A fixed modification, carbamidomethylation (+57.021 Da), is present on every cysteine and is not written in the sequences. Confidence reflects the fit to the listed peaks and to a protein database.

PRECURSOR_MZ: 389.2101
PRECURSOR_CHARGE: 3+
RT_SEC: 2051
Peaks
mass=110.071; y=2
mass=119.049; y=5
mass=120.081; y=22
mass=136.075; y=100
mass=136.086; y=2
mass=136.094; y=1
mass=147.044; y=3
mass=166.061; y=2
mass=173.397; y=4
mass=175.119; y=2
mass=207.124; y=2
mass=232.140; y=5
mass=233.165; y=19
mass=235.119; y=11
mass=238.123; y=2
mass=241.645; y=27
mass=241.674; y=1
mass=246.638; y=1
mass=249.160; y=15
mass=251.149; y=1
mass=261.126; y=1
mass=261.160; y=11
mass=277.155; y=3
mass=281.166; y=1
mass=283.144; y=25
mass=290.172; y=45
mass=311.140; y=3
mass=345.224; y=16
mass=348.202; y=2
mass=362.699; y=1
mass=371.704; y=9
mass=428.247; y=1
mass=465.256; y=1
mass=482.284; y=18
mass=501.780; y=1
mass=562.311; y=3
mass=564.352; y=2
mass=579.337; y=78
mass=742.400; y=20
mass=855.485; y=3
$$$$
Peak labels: 175.119 (y1+ +R) | 232.140 (y2+ +G) | 345.224 (y3+ +I) | 482.284 (y4+ +H) | 241.645 (y4++) | 579.337 (y5+ +P) | 290.172 (y5++) | 742.400 (y6+ +Y) | 371.704 (y6++) | 855.485 (y7+ +L) | 428.247 (y7++) | 501.780 (y8++ +F) | 311.140 (b2+ +YF) | 465.256 (y4-NH3+) | 562.311 (y5-NH3+) | 283.144 (a2+) | 207.124 (internal PH-CO) | 233.165 (internal FL-CO) | 235.119 (internal PH) | 249.160 (internal LY-CO) | 251.149 (internal HI) | 261.126 (internal YP) | 261.160 (internal FL) | 277.155 (internal LY) | 348.202 (internal PHI) | 110.071 (imm H) | 120.081 (imm F) | 136.075 (imm Y)
Potential peptides:
* YFLYPHIGR (99%)
Theoretical neutral mass: 1164.6080 Da | Mass error: +0.4 ppm | Matched intensity: 95% | Backbone bonds with an ion: 8 of 8 | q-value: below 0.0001 | From protein: Uncharacterized protein (FEAC_13880, A0A0D8FUV0) | Protein positions: 214-222 | Taxon: Ferrimicrobium acidiphilum | Neutral mass: 1164.608 Da | Stretches of unproven order: none

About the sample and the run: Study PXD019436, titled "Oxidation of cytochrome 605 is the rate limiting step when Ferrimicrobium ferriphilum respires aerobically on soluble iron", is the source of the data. Sample organism: Ferrimicrobium acidiphilum DSM 19497. Protein cleavage by trypsin. Run on Orbitrap Fusion, fragmented with HCD.